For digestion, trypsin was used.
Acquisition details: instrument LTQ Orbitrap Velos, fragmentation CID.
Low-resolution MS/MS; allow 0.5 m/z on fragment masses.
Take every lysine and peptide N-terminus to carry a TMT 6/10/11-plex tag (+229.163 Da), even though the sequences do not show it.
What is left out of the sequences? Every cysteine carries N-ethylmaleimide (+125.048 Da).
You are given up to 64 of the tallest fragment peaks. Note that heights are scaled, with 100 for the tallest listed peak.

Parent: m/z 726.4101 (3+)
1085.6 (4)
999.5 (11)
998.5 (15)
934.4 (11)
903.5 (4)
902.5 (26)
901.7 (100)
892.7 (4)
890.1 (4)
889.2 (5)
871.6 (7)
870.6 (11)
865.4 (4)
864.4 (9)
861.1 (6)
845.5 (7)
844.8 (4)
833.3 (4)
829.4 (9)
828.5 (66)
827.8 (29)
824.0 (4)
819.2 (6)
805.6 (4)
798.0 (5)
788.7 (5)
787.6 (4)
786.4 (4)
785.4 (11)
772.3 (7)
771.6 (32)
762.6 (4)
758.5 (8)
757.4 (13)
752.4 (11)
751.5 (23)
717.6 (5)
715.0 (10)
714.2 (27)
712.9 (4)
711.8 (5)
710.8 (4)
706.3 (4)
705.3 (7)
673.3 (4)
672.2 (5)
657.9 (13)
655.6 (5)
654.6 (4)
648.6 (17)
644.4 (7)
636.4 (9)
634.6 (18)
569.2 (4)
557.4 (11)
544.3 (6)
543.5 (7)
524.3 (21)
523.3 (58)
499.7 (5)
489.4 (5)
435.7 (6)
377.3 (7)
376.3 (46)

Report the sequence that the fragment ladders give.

The neutral mass of the precursor (m/z 726.4101, 3+) is 2176.208 Da.

With water plus a proton (19.018) as the starting point, the y ladder from the C-terminus reads:
y1 376.3: +357.3 = K(+229.16)
y2 523.3: +147.0 = F
y3 636.4: +113.1 = L/I
y4 751.5: +115.1 = D
y5 864.4: +112.9 = L/I
From: last y ion; to: whole peptide (MH+); difference: 1312.8 = a gap, not read here

b series read N-terminus first; origin at a proton (1.007):
b ion 557.4: +556.4 = a gap that could be C(+125.05) + V, after taking off the terminal +229.16
b ion 644.4: +87.0 = S
b ion 757.4: +113.0 = L/I
b ion 870.6: +113.2 = L/I
b ion 998.5: +127.9 = Q
b ion 1085.6: +87.1 = S

Given the precursor mass, the b ion at 1085.6 and the y ion at 864.4 break bonds that are 228.2 apart: C(+125.05)

So far the sequence reads <gap 556.4>SLLQSCLDLFK, with masses in place of the unread parts. L stands for leucine or isoleucine, which have the same mass.

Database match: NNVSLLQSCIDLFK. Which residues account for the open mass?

- [+229.1629]-NNV: calculated 556.317, observed 556.4
Its calculated mass is 2176.197 Da, and the precursor gives 2176.208.

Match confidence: near certain
Identified fragments: 376.3 y1, 377.3 y1 isotope, 523.3 y2, 524.3 y2 isotope, 557.4 b3, 636.4 y3, 644.4 b4, 648.6 b9-H2O 2+, 714.2 b10 2+, 751.5 y4, 752.4 y4 isotope, 757.4 b5, 758.5 b5 isotope, 771.6 b11 2+, 827.8 b12 2+, 864.4 y5, 865.4 y5 isotope, 870.6 b6, 871.6 b6 isotope, 901.7 b13 2+, 998.5 b7, 999.5 b7 isotope, 1085.6 b8